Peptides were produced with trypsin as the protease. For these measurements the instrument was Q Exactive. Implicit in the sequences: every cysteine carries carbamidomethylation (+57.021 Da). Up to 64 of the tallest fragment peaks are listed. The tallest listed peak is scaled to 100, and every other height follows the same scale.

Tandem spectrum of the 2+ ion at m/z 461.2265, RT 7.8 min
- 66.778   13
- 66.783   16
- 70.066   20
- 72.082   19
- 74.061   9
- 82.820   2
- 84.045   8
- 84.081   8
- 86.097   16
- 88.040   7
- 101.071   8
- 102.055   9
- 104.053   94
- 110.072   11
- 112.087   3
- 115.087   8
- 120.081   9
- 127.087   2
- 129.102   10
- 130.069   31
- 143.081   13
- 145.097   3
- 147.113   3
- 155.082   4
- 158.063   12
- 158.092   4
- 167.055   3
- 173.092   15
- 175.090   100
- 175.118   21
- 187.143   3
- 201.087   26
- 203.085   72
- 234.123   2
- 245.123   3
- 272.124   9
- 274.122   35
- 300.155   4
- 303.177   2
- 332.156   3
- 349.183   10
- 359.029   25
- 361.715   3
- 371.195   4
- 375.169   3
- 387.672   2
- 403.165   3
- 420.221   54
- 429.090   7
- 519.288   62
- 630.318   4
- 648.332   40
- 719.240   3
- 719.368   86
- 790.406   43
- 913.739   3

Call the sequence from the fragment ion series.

The precursor is at m/z 461.2265, its charge is 2+, and its neutral mass is 920.438 Da.

From the C-terminus, the y series, with water plus one proton (19.018) as its origin:
y1 175.118: +156.100 = R
y3 349.183: +174.065 = possibly S + S
y4 420.221: +71.038 = A
y5 519.288: +99.067 = V
y6 648.332: +129.044 = E
y7 719.368: +71.036 = A
y8 790.406: +71.038 = A
Interval from the last y ion to the full peptide (MH+): 131.04 = M

b series, read from the N-terminus, starting from a proton (1.007):
b2 203.085: +202.078 = perhaps A + M, or D + S, or T + T (order unknown)
b3 274.122: +71.037 = A
b4 403.165: +129.043 = E

Together the steps give MAAEVA<174.065>R, with each open stretch written as its mass.

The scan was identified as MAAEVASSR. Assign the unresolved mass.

174.065 = SS (calculated 174.064)
Whole peptide: calculated 920.439 Da, measured 920.438.

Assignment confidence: near certain
Interpreted peaks:
175.118,y1
349.183,y3
420.221,y4
519.288,y5
648.332,y6
719.368,y7
790.406,y8
203.085,b2
274.122,b3
403.165,b4
158.092,y1-17
245.123,y2-17
332.156,y3-17
630.318,y6-18
175.090,a2
375.169,a4
115.087,int AA-28
143.081,int AA
173.092,int AE-28
201.087,int AE
272.124,int AAE
300.155,int AEV
371.195,int AAEV
72.082,Imm-V
84.045,Imm-E-18
102.055,Imm-E
104.053,Imm-M
112.087,Imm-R-17